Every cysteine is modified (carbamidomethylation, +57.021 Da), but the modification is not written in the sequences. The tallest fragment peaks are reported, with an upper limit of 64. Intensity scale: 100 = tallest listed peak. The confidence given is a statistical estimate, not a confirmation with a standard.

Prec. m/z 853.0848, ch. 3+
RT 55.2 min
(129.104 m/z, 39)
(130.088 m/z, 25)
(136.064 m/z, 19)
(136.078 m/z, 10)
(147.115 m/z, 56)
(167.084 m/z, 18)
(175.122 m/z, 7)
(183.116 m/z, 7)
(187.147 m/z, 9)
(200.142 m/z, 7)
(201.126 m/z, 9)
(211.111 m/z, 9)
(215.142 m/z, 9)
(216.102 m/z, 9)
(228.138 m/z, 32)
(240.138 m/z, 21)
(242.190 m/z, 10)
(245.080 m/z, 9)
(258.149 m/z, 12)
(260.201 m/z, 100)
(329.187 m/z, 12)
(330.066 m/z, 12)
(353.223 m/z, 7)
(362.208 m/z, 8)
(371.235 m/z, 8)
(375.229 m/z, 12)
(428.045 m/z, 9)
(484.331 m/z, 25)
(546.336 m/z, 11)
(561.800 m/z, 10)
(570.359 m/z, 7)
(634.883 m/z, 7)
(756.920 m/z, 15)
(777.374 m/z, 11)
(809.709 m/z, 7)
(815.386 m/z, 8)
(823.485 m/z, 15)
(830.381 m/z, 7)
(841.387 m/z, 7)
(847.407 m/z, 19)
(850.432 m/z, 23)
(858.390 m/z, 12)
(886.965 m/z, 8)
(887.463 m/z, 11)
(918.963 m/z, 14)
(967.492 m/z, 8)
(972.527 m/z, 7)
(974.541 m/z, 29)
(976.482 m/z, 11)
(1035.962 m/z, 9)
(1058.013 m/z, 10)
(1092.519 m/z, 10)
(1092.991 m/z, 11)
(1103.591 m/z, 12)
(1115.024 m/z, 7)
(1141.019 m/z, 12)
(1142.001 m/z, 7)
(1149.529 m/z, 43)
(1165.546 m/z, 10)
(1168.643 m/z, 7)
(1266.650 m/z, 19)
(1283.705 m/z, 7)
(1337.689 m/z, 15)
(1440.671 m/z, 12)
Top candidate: LNTNYDHPFAFDTDRFIDDIK
Match confidence: secure
Alternative assignments: none close
Modified residues: none
Precursor mass error: +15.8 ppm
Intensity explained: 54%
Protein's organism: Brochothrix thermosphacta
Measured neutral mass: 2556.233 Da
Peak annotations: 147.115 is y1, 260.201 is y2, 375.229 is y3, 561.800 is y9²⁺, 850.432 is y14²⁺, 918.963 is y15²⁺, 976.482 is y16²⁺, 1058.013 is y17²⁺, 1115.024 is y18²⁺, 1165.546 is y19²⁺, 777.374 is y19³⁺, 815.386 is y20³⁺, 228.138 is b2, 329.187 is b3, 858.390 is b7, 1149.529 is b19²⁺, 129.104 is y1-H2O, 130.088 is y1-NH3, 242.190 is y2-H2O, 211.111 is b2-NH3, 1141.019 is b19-NH3²⁺, 200.142 is a2, 847.407 is precursor-NH3³⁺, 216.102 is internal NT, 136.078 is imm Y

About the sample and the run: Conditions of this sample: material: bacterial cells; medium: meat simulation medium; time: exponential growth phase. Proteins were subjected to digestion with trypsin. Instrument = Q Exactive HF-X; fragmentation = HCD.